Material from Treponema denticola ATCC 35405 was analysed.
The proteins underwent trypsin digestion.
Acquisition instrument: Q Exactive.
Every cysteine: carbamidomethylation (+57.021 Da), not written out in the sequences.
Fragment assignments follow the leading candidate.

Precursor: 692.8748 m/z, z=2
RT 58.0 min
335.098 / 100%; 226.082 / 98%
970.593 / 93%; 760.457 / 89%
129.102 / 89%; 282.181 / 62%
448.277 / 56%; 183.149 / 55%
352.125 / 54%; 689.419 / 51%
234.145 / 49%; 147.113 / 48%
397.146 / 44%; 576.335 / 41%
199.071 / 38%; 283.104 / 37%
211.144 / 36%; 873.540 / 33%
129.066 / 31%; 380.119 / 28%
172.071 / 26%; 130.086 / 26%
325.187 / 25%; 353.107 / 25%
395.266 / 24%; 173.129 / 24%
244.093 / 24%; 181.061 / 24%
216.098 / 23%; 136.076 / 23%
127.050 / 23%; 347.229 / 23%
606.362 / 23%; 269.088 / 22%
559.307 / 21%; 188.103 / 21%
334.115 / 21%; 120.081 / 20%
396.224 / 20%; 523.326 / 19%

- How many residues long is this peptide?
  13 residues.

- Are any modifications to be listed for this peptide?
  No.

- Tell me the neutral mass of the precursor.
  The calculation (m/z − 1.00728) × 2 returns 1383.735 Da.

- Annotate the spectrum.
  - b2-18, 226.082
- y9, 970.593
- y7, 760.457
- y1-18, 129.102
- int. PLA, 282.181
- y4, 448.277
- int. PL-28, 183.149
- y6, 689.419
- y2, 234.145
- y1, 147.113
- b4-18, 397.146
- y5, 576.335
- b3-18, 283.104
- int. PL, 211.144
- y8, 873.540
- int. NG, 172.071
- y1-17, 130.086
- int. NPL, 325.187
- int. PLAL, 395.266
- b2, 244.093
- a2, 216.098
- y3, 347.229
- y5-17, 559.307
- int. NPLA, 396.224
- int. PLALQ, 523.326

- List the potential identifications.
  ENGNPLALQTLSK
How sure: near certain

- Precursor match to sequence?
  Theoretical m/z 692.8752; mass error -0.5 ppm.

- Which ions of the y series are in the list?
  y1, y2, y3, y4, y5, y6, y7, y8 and y9.